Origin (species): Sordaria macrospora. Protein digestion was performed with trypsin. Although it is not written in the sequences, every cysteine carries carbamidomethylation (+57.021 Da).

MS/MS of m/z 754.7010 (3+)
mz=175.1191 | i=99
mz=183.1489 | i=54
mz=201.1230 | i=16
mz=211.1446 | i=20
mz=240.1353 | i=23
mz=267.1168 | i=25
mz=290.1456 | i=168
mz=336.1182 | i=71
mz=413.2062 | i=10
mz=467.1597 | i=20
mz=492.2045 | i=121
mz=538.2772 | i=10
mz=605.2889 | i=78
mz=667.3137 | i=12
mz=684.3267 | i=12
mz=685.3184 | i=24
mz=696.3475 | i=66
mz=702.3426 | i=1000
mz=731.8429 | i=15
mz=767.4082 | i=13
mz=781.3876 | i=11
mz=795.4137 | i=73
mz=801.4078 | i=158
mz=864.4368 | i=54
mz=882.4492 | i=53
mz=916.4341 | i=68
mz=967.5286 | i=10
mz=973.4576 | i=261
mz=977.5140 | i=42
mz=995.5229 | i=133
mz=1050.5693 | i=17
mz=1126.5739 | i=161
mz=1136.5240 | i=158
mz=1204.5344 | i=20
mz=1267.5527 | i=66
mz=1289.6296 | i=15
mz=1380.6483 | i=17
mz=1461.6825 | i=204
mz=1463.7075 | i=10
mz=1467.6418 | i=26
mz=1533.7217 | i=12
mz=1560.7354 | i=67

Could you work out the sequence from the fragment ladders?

The precursor at m/z 754.7010, charge 3+, has a neutral mass of 2261.081 Da.

For the y series, read from the C-terminus and start from water plus a proton (19.018):
y1 175.1191: +156.1013 = R
y2 290.1456: +115.0265 = D
y4 492.2045: +202.0589 = a gap (could be A + M, or D + S, in either order)
y5 605.2889: +113.0844 = L/I
y6 702.3426: +97.0537 = P
y7 801.4078: +99.0652 = V
y8 916.4341: +115.0263 = D
y9 973.4576: +57.0235 = G
y10 1136.5240: +163.0664 = Y
y11 1267.5527: +131.0287 = M
y12 1380.6483: +113.0956 = L/I
Gap from the last y ion to MH+: 881.44 = a gap that this step does not resolve

b ions, from the N-terminus, starting at a proton (1.007):
b 696.3475: +695.3402 = a gap that this step does not resolve
b 795.4137: +99.0662 = V
b 882.4492: +87.0355 = S
b 995.5229: +113.0737 = L/I
b 1126.5739: +131.0510 = M
b 1289.6296: +163.0557 = Y
b 1461.6825: +172.0529 = a gap (could be D + G, in either order)
b 1560.7354: +99.0529 = V

These singly charged ions give only part of the sequence: [gap 695.3402]VSLMYGDVPL[gap 202.0589]DR. Read L as L or I.

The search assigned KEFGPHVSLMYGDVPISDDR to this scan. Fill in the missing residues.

695.3402 Da is KEFGPH, whose residues add up to 695.339.
202.0589 Da is SD, whose residues add up to 202.059.
The peptide's calculated mass is 2261.079 Da.

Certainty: 0.99
What each peak is:
175.1191  y1
290.1456  y2
492.2045  y4
605.2889  y5
702.3426  y6
801.4078  y7
916.4341  y8
973.4576  y9
1136.5240  y10
1267.5527  y11
1380.6483  y12
696.3475  b6
795.4137  b7
882.4492  b8
995.5229  b9
1126.5739  b10
1289.6296  b11
1461.6825  b13
1560.7354  b14
684.3267  y6-H2O
685.3184  y6-NH3
240.1353  b2-H2O
864.4368  b8-H2O
977.5140  b9-H2O
967.5286  a9
183.1489  internal PI-CO
201.1230  internal SL
211.1446  internal PI
336.1182  internal YGD
413.2062  internal PISD
467.1597  internal MYGD